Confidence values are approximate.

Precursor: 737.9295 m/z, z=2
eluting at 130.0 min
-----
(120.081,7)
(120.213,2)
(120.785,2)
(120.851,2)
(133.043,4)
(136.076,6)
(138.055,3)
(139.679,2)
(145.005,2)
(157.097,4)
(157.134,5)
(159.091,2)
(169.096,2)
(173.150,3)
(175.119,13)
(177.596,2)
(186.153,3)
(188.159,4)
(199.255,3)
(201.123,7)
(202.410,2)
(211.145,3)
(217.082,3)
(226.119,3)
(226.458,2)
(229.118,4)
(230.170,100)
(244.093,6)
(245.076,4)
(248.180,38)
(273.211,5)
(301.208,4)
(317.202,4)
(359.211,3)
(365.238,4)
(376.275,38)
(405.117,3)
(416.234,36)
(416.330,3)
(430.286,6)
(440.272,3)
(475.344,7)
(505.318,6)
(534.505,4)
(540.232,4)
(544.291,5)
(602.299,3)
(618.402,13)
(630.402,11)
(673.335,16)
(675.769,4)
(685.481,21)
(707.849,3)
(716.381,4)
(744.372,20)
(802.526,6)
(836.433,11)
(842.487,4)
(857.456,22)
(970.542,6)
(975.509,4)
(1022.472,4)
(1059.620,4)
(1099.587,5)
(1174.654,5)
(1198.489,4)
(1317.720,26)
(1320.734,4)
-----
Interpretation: (tmt)-ADQEALLEK(tmt)
Match probability: 99%
Could also be: none in contention
Monoisotopic mass: 1473.8445 Da | Cleavages seen: 8 of 8 | From protein: Equilibrative nucleoside transporter 3 (SLC29A3, Q9BZD2) | Precursor neutral mass: 1473.844 Da | Order not shown by the fragments: none
Assigned peaks: 230.17 [cleaved tag]; 376.28 [y1]; 416.23 [b2]; 857.46 [b6]; 744.37 [b5]; 673.34 [b4]; 618.40 [y3]; 970.54 [b7]; 505.32 [y2]; 802.53 [y5]; 273.21 [a1]; 1174.65 [y8]; 544.29 [b3]; 1099.59 [b8]; 1059.62 [y7]; 716.38 [a5]; 301.21 [b1]

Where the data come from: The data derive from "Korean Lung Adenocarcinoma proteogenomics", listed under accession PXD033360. Source organism: Homo sapiens. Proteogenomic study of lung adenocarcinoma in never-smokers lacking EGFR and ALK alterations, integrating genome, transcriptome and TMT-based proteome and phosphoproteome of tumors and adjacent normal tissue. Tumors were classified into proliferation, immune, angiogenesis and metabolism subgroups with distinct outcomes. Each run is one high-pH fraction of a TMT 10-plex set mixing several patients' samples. Experimental condition: material: lung tissue; clinical group: never-smoker lung adenocarcinoma without EGFR or ALK alteration; extract: tryptic peptides, high-pH reversed-phase fraction, global proteome; fraction: 23. Proteolysis: trypsin. For these measurements the instrument was Q Exactive and fragmentation was done by HCD.